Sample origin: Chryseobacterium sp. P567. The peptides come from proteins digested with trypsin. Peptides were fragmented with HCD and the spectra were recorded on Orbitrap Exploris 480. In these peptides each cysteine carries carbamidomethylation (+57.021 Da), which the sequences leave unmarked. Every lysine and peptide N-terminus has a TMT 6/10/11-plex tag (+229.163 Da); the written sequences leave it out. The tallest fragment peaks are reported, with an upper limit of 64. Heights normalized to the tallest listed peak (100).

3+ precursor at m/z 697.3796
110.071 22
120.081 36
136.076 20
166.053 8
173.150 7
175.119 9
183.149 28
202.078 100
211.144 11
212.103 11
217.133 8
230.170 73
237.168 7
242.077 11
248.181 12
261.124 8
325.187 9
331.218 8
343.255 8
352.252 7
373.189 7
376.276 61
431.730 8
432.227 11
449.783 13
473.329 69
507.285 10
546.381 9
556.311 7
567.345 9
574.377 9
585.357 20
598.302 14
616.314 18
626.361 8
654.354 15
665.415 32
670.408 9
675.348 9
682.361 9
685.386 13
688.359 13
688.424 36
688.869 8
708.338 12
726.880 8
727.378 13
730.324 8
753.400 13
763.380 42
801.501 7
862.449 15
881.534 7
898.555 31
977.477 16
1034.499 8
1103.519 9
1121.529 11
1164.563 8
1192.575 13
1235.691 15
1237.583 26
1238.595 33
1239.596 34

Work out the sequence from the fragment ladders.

The uncharged mass of the precursor at m/z 697.3796 (3+) is 2089.117 Da.

y-ion series, C-terminus onward, starting at 19.018 (water plus a proton):
y1 376.276: +357.258 = K(+229.16)
y2 473.329: +97.053 = P
y3 574.377: +101.048 = T
y4 688.424: +114.047 = N
y5 801.501: +113.077 = L/I
y6 898.555: +97.054 = P
Subtract the last y ion from the whole peptide (MH+): 1191.57 = a gap, left open

b series from the N-terminal end, starting value H+ (1.007):
b2 432.227: +431.220 = tentatively D + S, after taking off the terminal +229.16, order unknown
b4 616.314: +184.087 = tentatively P + S, order unknown
b5 763.380: +147.066 = F
b6 862.449: +99.069 = V
b7 977.477: +115.028 = possibly D
b8 1034.499: +57.022 = G
b9 1121.529: +87.030 = S
b10 1192.575: +71.046 = A

These singly charged ions give only part of the sequence: [431.220][184.087]FV[115.028]GSAPLNTPK. Mass does not tell L from I, so L stands for either.

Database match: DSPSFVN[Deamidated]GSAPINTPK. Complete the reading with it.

431.220 = [TMT6plex]-DS (calculated 431.222)
184.087 = PS (calculated 184.085)
115.028 = N[Deamidated] (calculated 115.027)
Calculated mass 2089.110 Da; observed 2089.117 Da.

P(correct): 99%
Interpreted peaks: 120.08 (imm F), 230.17 (whole tag), 237.17 (y2++), 325.19 (PIN internal), 376.28 (y1), 432.23 (b2), 449.78 (y6++), 473.33 (y2), 574.38 (y3), 598.30 (b4-H2O), 616.31 (b4), 670.41 (y4-H2O), 688.42 (y4), 763.38 (b5), 801.50 (y5), 862.45 (b6), 881.53 (y6-NH3), 898.56 (y6), 977.48 (b7), 1034.50 (b8), 1103.52 (b9-H2O), 1121.53 (b9), 1192.58 (b10)